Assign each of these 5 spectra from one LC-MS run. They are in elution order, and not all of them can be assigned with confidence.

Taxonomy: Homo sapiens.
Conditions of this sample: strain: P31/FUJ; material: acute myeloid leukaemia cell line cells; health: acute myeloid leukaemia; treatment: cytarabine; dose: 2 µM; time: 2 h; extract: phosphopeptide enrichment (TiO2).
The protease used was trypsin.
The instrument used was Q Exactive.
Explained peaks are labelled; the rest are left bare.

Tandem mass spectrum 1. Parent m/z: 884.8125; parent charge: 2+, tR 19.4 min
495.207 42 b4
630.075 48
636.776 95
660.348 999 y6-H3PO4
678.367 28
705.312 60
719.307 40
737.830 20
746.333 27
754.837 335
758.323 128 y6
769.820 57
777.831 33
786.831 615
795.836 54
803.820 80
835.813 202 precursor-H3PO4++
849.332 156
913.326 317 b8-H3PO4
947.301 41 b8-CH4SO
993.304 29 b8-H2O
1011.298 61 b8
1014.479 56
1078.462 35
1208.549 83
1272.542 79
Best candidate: YHGHS(+79.97)M(+15.99)SDPGVS(+79.97)YR [toss-up, 40%]; alternatively YHGHSM(+15.99)S(+79.97)DPGVS(+79.97)YR [long shot, 20%]
These differ only in where the modification sits.
Observed mass: 1767.610 Da

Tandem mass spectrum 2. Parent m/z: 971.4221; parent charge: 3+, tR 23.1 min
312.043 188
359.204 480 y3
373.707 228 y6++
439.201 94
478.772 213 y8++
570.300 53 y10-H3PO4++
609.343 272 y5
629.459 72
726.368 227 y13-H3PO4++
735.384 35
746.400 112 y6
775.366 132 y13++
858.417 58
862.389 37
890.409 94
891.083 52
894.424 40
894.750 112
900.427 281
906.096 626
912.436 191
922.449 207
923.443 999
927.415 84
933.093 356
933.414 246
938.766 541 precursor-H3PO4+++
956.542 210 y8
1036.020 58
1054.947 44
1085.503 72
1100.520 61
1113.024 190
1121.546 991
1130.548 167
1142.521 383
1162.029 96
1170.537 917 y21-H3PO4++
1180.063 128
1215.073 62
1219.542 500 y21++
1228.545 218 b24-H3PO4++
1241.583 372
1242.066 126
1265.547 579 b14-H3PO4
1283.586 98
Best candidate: SGSGSVGNGSSRYS(+79.97)PSQNS(+79.97)PIHHIPSR [toss-up, 40%]; alternatively SGSGSVGNGS(+79.97)SRYSPSQNS(+79.97)PIHHIPSR [long shot, 10%]; alternatively SGSGSVGNGSS(+79.97)RYSPSQNS(+79.97)PIHHIPSR [long shot, 10%]; alternatively SGSGSVGNGSSRYS(+79.97)PS(+79.97)QNSPIHHIPSR [long shot, 10%]
These differ only in where the modification sits.
Observed mass: 2911.244 Da

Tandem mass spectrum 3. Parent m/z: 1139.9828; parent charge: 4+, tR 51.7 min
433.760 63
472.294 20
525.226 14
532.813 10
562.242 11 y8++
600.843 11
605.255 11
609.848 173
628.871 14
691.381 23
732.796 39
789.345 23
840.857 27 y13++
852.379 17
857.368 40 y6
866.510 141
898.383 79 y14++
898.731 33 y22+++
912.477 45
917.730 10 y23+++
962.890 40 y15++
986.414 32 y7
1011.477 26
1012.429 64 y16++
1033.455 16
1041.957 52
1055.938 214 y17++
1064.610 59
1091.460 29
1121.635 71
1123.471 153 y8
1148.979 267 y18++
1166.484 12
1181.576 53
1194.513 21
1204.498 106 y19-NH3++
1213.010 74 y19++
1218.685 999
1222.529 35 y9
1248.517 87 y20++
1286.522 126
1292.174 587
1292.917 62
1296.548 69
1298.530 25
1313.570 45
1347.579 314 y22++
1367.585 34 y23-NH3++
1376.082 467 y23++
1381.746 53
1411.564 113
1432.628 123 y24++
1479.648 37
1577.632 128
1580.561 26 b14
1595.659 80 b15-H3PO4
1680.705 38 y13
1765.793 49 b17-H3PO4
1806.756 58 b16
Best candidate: (+42.01)-AEASS(+79.97)DPGAEEREELLGPTAQWSVEDEEEAVHEQC(+57.02)QHER [toss-up, 50%]; alternatively (+42.01)-AEAS(+79.97)SDPGAEEREELLGPTAQWSVEDEEEAVHEQC(+57.02)QHER [toss-up, 40%]
These differ only in where the modification sits.
Observed mass: 4555.902 Da

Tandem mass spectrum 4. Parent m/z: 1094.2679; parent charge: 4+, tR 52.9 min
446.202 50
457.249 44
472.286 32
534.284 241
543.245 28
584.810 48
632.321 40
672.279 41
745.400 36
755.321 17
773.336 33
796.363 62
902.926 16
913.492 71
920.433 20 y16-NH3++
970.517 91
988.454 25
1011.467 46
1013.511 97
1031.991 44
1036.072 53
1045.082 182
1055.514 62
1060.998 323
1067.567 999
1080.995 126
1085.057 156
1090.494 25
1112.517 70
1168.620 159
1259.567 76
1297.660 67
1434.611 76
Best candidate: WS(+79.97)VEVIPQQTEEKSDPVPFQIINNYFSIGVDAS(+79.97)IAHR [long shot, 15%]; alternatively WSVEVIPQQTEEKS(+79.97)DPVPFQIINNYFSIGVDAS(+79.97)IAHR [long shot, 10%]; alternatively WSVEVIPQQTEEKSDPVPFQIINNYFS(+79.97)IGVDAS(+79.97)IAHR [long shot, 10%]; alternatively WSVEVIPQQT(+79.97)EEKSDPVPFQIINNYFSIGVDAS(+79.97)IAHR [long shot, 5%]
These differ only in where the modification sits.
Observed mass: 4373.042 Da

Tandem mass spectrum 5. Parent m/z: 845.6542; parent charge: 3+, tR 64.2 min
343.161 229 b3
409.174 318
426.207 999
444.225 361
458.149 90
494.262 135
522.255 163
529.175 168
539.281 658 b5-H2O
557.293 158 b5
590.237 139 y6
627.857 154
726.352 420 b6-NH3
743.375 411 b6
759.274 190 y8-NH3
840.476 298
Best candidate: DNLTLWTSDS(+79.97)AGEEC(+57.02)DAAEGAEN [long shot, 30%]; alternatively DNLTLWTS(+79.97)DSAGEEC(+57.02)DAAEGAEN [long shot, 25%]
These differ only in where the modification sits.
Observed mass: 2533.941 Da